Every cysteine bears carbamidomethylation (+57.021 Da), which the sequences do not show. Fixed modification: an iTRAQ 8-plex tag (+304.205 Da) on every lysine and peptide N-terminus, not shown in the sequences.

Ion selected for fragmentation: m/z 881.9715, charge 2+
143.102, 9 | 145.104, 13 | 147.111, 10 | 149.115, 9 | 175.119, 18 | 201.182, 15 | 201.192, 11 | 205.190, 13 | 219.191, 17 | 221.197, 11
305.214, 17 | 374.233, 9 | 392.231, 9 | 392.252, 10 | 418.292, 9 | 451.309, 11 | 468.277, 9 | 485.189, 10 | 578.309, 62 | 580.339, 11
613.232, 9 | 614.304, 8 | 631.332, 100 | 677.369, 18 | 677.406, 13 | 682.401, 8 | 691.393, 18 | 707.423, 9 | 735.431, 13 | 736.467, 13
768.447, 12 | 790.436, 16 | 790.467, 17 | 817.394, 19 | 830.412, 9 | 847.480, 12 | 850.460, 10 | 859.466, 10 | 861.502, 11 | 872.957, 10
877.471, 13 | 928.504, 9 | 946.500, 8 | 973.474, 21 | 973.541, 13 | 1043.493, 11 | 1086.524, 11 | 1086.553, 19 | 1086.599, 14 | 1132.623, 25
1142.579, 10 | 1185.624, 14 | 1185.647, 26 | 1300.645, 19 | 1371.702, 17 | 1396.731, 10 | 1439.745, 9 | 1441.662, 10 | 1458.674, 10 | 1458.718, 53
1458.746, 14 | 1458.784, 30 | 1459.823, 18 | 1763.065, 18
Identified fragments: [(175.119, "y1"), (631.332, "y6"), (817.394, "y8"), (973.474, "y10"), (1086.553, "y11"), (1185.647, "y12"), (1300.645, "y13"), (1371.702, "y14"), (392.252, "b1"), (578.309, "b3"), (677.369, "b4"), (790.467, "b5"), (847.480, "b6"), (1132.623, "b9"), (614.304, "y6-NH3"), (872.957, "parent-H2O^2+"), (305.214, "whole tag")]
Assignment: SADVLGVADGVGGWR
Confidence: secure, 99%
Mods: only the fixed ones | Elemental formula: C70[13C]7H123N22[15N]O24 | Monoisotopic mass: 1761.9317 Da | Matched intensity: 41% | Backbone bonds with an ion: 9 of 14 | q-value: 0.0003 | Precursor neutral mass: 1761.928 Da | Order taken from the database: A8-D9, G10-W14

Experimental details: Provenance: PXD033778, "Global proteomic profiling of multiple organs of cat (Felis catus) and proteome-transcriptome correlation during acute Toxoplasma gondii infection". The biological source of the sample is Felis catus. Conditions of this sample: time: 7 days post-infection. Proteins were cut into peptides with trypsin. Measurements were performed with TripleTOF 5600 as the instrument.